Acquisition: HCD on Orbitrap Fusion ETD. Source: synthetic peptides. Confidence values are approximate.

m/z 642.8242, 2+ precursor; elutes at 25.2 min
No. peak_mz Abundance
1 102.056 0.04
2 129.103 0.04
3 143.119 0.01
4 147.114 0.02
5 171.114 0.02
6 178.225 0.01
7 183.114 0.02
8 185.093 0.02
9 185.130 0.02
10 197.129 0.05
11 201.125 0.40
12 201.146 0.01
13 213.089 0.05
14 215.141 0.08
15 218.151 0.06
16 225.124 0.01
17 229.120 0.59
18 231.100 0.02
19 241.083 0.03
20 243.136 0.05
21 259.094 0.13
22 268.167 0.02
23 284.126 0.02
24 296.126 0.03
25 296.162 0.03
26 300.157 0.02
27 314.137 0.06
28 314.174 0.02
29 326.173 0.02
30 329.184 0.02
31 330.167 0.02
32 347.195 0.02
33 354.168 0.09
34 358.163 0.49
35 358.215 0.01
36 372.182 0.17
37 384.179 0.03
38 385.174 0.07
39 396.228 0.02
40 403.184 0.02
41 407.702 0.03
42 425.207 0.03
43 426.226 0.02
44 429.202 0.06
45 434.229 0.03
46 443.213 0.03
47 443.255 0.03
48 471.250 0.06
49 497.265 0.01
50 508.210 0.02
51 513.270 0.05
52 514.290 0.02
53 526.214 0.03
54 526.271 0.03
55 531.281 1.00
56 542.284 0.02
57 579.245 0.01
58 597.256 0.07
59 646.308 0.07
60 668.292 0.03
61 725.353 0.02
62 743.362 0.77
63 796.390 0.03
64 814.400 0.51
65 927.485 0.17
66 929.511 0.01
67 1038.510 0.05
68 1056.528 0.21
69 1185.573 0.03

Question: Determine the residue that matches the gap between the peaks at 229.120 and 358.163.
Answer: The observed gap, 129.043, agrees with the residue mass of glutamate (E), 129.043.

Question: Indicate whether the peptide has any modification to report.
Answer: Negative.

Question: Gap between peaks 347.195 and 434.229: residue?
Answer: The spacing of 87.034 matches serine (S), whose residue mass is 87.032.

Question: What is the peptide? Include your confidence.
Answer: VEEIAPDPSEAK
Match confidence: near certain

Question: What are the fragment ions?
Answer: 102.056: E immonium, 129.103: y1-H2O, 147.114: y1, 185.093: int(PS), 185.130: int(IA), 201.125: a2, 213.089: int(PD), 215.141: int(EI-CO), 218.151: y2, 225.124: int(EI-H2O), 229.120: b2, 231.100: int(EE-CO), 241.083: int(EE-H2O), 243.136: int(EI), 259.094: int(EE), 284.126: int(APD), 296.126: int(PSE-H2O), 296.162: int(EIA-H2O), 314.137: int(PSE), 314.174: int(EIA), 329.184: y3-H2O, 330.167: a3, 347.195: y3, 358.163: b3, 372.182: y7^2+, 385.174: int(PSEA), 407.702: y8^2+, 434.229: y4, 443.213: int(EEIA), 443.255: a4, 471.250: b4, 513.270: y5-H2O, 514.290: a5, 526.214: int(PDPSE), 531.281: y5, 542.284: b5, 597.256: int(PDPSEA), 646.308: y6, 725.353: y7-H2O, 743.362: y7, 796.390: y8-H2O, 814.400: y8, 927.485: y9, 1038.510: y10-H2O, 1056.528: y10, 1185.573: y11